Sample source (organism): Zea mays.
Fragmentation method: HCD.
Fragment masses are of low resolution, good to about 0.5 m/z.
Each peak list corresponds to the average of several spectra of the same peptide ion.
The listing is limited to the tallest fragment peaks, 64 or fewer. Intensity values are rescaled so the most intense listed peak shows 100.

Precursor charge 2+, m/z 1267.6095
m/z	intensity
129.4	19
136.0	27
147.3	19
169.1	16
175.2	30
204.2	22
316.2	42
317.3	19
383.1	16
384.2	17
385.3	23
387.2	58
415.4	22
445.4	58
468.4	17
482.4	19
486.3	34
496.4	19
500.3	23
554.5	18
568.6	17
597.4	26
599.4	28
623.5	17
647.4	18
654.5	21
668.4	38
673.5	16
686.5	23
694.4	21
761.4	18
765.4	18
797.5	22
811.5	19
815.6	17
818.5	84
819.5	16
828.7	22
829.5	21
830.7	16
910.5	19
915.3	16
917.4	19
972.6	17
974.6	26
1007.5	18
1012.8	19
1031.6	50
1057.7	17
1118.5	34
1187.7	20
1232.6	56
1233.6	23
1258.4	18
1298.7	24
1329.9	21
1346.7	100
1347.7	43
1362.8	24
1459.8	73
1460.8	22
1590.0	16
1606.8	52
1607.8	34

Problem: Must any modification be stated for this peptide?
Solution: No, there is none to report.

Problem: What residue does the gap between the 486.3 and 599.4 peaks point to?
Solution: Between the peaks lies a gap of 113.1, matching leucine or isoleucine (L/I), for which the residue mass is 113.1.

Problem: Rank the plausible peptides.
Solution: VDEAAIESLFLNNSGGVGNSDQAAR
Posterior probability: 99%
Alternatives: -

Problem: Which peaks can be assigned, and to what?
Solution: 175.2 is y1 | 316.2 is a3 | 317.3 is y3 | 387.2 is a4 | 415.4 is b4 | 445.4 is y4 | 468.4 is b5-H2O | 486.3 is b5 | 599.4 is b6 | 647.4 is y6 | 761.4 is y7 | 797.5 is b8-H2O | 815.6 is b8 | 818.5 is y8 | 819.5 is y8 iso1 | 910.5 is b9-H2O | 974.6 is y10 | 1031.6 is y11 | 1057.7 is b10-H2O | 1118.5 is y12 | 1232.6 is y13 | 1233.6 is y13 iso1 | 1346.7 is y14 | 1347.7 is y14 iso1 | 1459.8 is y15 | 1460.8 is y15 iso1 | 1606.8 is y16 | 1607.8 is y16 iso1

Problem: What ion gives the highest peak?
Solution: What appears at m/z 1346.7 is y14, namely the last 14 residues (NNSGGVGNSDQAAR), charge 1+.

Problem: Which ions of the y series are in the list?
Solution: y1, y3, y4, y6, y7, y8, y10, y11, y12, y13, y14, y15 and y16.

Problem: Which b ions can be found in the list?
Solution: b4, b5, b6 and b8.

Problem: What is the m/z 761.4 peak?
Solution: You are looking at y7 at m/z 761.4, which corresponds to the last 7 residues (NSDQAAR), charge 1+.